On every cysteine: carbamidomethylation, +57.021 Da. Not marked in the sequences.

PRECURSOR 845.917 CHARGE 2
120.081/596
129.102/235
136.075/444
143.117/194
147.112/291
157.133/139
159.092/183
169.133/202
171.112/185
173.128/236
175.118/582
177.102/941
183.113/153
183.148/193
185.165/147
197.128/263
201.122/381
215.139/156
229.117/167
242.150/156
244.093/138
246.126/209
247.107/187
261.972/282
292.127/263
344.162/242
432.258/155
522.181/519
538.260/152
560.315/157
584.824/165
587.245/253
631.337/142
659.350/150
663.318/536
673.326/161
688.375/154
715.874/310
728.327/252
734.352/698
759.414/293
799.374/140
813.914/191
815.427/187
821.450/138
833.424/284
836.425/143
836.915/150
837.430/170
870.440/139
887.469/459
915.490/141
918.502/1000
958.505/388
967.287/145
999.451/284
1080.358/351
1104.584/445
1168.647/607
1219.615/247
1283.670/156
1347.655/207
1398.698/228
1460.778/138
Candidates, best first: {"PVM[Oxidation]QDWPGLIEAYR": "secure"}
Formula: C77H115N19O22S
Theoretical neutral mass: 1689.8185 Da
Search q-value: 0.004
Measured neutral mass: 1689.819 Da
Identified fragments:
136.075,imm Y
159.092,imm W
169.133,a2
175.118,y1
197.128,b2
344.162,b3
538.260,y4
587.245,b5
813.914,parent-CH4SO 2+
821.450,y7
836.915,parent-H2O 2+
918.502,y8
1104.584,y9
1219.615,y10
1347.655,y11

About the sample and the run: Cleaved with trypsin. Run on Q Exactive, fragmented with HCD.